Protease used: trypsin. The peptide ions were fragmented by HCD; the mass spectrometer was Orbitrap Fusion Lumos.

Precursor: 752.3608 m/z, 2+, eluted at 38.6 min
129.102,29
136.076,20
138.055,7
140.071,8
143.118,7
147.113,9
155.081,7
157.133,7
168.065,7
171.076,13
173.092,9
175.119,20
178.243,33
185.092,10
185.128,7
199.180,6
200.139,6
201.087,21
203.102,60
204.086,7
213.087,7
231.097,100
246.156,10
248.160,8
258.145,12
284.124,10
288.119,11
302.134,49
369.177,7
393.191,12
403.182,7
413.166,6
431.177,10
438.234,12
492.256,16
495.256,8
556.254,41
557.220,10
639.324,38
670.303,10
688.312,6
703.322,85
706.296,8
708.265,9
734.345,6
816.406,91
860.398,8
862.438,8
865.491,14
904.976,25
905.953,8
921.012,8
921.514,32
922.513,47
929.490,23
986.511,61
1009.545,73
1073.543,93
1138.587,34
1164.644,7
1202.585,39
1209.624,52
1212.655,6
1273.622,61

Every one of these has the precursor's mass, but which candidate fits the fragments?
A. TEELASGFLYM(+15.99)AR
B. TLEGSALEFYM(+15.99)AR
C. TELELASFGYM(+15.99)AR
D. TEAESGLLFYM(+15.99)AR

D, i.e. TEAESGLLFYM(+15.99)AR. The b and y ions that match come to 8 for A, 5 for B, 6 for C and 15 for D.

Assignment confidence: 0.99
Annotation: 136.076 = immonium Y | 173.092 = EA-CO internal | 175.119 = y1 | 201.087 = EA internal | 203.102 = a2 | 213.087 = b2-H2O | 231.097 = b2 | 246.156 = y2 | 258.145 = SGL internal | 284.124 = b3-H2O | 288.119 = AES internal | 302.134 = b3 | 393.191 = y3 | 403.182 = a4 | 413.166 = b4-H2O | 431.177 = b4 | 492.256 = y4-CH4SO | 556.254 = y4 | 557.220 = b6-H2O | 639.324 = y5-CH4SO | 670.303 = b7-H2O | 688.312 = b7 | 703.322 = y5 | 816.406 = y6 | 865.491 = y7-CH4SO | 922.513 = y8-CH4SO | 929.490 = y7 | 986.511 = y8 | 1009.545 = y9-CH4SO | 1073.543 = y9 | 1138.587 = y10-CH4SO | 1202.585 = y10 | 1209.624 = y11-CH4SO | 1273.622 = y11